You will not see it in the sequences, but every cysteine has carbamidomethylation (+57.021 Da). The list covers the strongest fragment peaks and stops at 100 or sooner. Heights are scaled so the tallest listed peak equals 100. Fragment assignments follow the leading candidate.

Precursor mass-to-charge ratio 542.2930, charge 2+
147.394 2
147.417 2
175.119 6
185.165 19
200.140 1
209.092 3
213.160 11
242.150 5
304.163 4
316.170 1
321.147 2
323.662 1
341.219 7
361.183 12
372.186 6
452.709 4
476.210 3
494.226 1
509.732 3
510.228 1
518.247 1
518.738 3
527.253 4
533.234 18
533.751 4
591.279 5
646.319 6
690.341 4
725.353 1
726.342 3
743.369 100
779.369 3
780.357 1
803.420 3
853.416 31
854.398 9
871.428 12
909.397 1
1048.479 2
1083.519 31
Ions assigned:
y1 +R 175.119
y2 +E 304.163
y3 +G 361.183
y4 +D 476.210
y5 +G 533.234
y6 +L 646.319
y6^2 323.662
y7 +P 743.369
y7^2 372.186
y8 +Q 871.428
b2 +VL 213.160
b3 +Q 341.219
y7-H2O 725.353
y7-NH3 726.342
y8-H2O 853.416
y8-NH3 854.398
a2 185.165
internal-LQ 242.150
Proposed sequence: VLQPLGDGER [0.99]
Modified residues: none | Mass error: -0.5 ppm | Bonds covered: 8 of 9 | Precursor neutral mass: 1082.571 Da | Residues whose order the peaks leave open: V1-L2

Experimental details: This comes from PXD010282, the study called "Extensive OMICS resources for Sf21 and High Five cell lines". The study covers Spodoptera frugiperda and Trichoplusia ni. Experimental condition: strain: High Five; material: cells; extract: tryptic peptides, high pH reversed-phase prefractionated; method: MaxQuant Andromeda peak list, HCD FTMS. The proteins had been digested by trypsin. Fragment m/z values are singly charged equivalents where a charge could be assigned, and as recorded otherwise.